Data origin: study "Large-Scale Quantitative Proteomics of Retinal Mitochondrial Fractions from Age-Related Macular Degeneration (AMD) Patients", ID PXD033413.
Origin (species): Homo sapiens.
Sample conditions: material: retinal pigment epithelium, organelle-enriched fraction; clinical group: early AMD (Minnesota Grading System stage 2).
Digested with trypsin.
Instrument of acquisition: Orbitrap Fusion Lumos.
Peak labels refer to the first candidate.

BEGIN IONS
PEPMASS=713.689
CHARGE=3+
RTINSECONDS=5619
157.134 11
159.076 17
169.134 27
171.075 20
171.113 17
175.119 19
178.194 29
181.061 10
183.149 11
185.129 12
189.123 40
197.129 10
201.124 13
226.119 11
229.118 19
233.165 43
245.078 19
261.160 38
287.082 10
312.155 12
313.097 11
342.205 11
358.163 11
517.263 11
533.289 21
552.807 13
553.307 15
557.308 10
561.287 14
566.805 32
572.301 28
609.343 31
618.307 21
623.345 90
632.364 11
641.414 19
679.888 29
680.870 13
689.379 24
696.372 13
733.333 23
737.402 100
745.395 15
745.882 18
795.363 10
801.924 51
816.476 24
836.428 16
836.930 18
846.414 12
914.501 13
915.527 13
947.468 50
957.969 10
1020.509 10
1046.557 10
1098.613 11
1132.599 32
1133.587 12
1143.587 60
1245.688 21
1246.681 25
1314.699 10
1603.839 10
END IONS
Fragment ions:
737.402,b12 2+
623.345,b10 2+
801.924,b13 2+
233.165,a2
189.123,y2
261.160,b2
566.805,b9 2+
1132.599,b9
679.888,b11 2+
1246.681,b10 isotope
689.379,b5
1245.688,b10
533.289,a4
171.113,y2-H2O
561.287,b4
914.501,b7
358.163,internal LDE
342.205,internal ILD
557.308,internal PQFAI
Assignment: LFYHKPQFAILDEC(cam)TSAV 99%
Modified residues: carbamidomethylation on C14 | Calculated monoisotopic mass: 2138.0507 Da | Species: Homo sapiens | Cleavage: one end was not made by the enzyme